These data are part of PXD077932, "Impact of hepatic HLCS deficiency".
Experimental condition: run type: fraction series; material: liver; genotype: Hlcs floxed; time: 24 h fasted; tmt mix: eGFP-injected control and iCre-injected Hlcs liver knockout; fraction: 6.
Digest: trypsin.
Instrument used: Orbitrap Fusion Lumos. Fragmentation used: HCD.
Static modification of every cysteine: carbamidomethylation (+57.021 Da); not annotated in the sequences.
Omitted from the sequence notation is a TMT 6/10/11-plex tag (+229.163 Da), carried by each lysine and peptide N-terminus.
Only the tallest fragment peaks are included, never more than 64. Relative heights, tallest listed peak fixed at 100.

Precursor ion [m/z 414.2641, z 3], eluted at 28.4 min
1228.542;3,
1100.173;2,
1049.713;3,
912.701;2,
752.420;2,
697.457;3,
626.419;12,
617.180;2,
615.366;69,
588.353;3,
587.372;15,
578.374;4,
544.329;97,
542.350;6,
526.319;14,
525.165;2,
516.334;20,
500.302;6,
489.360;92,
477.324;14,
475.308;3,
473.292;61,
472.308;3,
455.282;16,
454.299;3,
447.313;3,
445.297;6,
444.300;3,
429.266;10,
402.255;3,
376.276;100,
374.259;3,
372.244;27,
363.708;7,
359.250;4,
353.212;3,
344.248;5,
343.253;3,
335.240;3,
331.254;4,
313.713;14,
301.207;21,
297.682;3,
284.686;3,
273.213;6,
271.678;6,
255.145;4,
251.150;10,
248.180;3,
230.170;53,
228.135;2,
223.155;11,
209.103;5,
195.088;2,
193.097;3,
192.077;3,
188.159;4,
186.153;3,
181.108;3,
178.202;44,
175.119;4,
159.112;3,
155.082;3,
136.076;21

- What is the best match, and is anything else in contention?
  AATAAHLK
Certainty: firm, 99%

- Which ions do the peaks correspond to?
  376.276: y1
489.360: y2
626.419: y3
313.713: y3++
697.457: y4
301.207: b1
372.244: b2
473.292: b3
544.329: b4
615.366: b5
752.420: b6
359.250: y1-NH3
455.282: b3-H2O
526.319: b4-H2O
273.213: a1
344.248: a2
445.297: a3
516.334: a4
587.372: a5
181.108: internal AH-CO
209.103: internal AH
223.155: internal HL-CO
251.150: internal HL
230.170: whole tag

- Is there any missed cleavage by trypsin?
  None.